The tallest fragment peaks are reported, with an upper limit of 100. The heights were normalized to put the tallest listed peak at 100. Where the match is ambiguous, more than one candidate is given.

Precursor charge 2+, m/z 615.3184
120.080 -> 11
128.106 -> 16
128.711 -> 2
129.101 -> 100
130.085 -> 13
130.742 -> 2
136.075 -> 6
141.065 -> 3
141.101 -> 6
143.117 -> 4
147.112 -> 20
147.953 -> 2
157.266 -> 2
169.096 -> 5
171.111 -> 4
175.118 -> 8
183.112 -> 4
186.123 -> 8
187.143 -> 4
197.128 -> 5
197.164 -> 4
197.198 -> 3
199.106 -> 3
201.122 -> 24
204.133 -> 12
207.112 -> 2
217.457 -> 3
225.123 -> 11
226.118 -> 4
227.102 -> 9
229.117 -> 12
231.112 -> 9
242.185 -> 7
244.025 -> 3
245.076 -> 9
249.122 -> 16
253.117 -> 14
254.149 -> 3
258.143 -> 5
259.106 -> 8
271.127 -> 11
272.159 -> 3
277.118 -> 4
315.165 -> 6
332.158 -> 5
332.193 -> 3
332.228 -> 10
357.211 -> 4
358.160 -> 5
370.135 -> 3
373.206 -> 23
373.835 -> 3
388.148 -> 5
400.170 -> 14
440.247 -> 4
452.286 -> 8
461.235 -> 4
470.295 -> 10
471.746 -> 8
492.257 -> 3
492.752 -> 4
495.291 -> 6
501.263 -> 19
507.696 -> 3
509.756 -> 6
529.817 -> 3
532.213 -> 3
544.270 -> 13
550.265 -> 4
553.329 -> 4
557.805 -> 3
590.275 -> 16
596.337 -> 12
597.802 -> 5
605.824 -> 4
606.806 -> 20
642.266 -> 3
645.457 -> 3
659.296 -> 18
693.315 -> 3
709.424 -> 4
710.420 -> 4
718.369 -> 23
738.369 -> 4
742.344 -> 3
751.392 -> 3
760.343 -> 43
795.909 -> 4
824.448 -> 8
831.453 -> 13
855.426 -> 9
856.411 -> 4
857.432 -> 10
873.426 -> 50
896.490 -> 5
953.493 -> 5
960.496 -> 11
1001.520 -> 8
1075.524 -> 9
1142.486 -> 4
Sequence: DLKLTDGNPEK [almost certain]
Mods: none | Chemical formula: C52H88N14O20 | Precursor mass error: -6.2 ppm | Share of listed intensity explained: 47% | Cleavages seen: 8 of 10 | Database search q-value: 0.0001 | Protein's organism: Flavobacterium johnsoniae | Measured neutral mass: 1228.622 Da
Annotation:
- y1+ +K, 147.112
- y3+ +PE, 373.206
- y5+ +GN, 544.270
- y6+ +D, 659.296
- y7+ +T, 760.343
- y8+ +L, 873.426
- y9+ +K, 1001.520
- y9++, 501.263
- y10++ +L, 557.805
- b2+ +DL, 229.117
- b3+ +K, 357.211
- b4+ +L, 470.295
- b8+, 857.432
- y1-H2O+, 129.101
- y1-NH3+, 130.085
- y2-H2O+, 258.143
- y6-NH3+, 642.266
- y9-H2O++, 492.257
- y9-NH3++, 492.752
- b4-H2O+, 452.286
- b5-H2O+, 553.329
- a2+, 201.122
- prec-NH3++, 606.806

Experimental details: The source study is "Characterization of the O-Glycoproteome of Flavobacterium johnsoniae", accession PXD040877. In terms of species, the sample is from Flavobacterium johnsoniae UW101. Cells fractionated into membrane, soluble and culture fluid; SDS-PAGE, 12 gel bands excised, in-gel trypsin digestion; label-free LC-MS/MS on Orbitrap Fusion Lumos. The digesting enzyme was trypsin. Which instrument? Orbitrap Fusion Lumos.